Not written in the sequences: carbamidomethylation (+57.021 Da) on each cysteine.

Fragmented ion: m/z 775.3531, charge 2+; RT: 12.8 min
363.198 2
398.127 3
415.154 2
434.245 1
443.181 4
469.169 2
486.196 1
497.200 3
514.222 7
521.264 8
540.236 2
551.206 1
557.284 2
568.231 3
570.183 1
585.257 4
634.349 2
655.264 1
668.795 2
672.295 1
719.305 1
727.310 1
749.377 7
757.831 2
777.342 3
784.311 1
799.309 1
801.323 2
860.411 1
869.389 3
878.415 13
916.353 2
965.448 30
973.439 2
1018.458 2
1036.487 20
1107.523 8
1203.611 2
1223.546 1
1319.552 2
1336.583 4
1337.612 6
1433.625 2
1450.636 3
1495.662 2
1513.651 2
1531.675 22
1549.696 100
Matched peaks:
y3: 363.198
y5: 521.264
y6: 634.349
y7: 749.377
y8: 878.415
y9: 965.448
y10: 1036.487
y11: 1107.523
y13: 1336.583
y13(2+): 668.795
y14: 1450.636
b4: 443.181
b5: 514.222
b6: 585.257
b7: 672.295
b8: 801.323
b9: 916.353
y8-H2O: 860.411
y10-H2O: 1018.458
y13-NH3: 1319.552
y14-NH3: 1433.625
b5-NH3: 497.200
b6-NH3: 568.231
b7-NH3: 655.264
b8-NH3: 784.311
prec: 1549.696
NNDA internal: 415.154
Proposed peptides:
- VNNDAASEDLSASTR 0.99
Modifications: none
Monoisotopic mass: 1548.7016 Da
Precursor mass error: -6.4 ppm
Share of listed intensity explained: 80%
Source protein: non-specific serine/threonine protein kinase (PDIGIT_LOCUS1161, A0A9W4U5P3)
Order not fixed by the main ion series: N3-D4, S11-A12, S13-R15

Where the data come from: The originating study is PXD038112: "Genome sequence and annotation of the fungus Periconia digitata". The sample derives from Periconia digitata. The enzyme used for digestion was trypsin. The instrument was timsTOF Pro.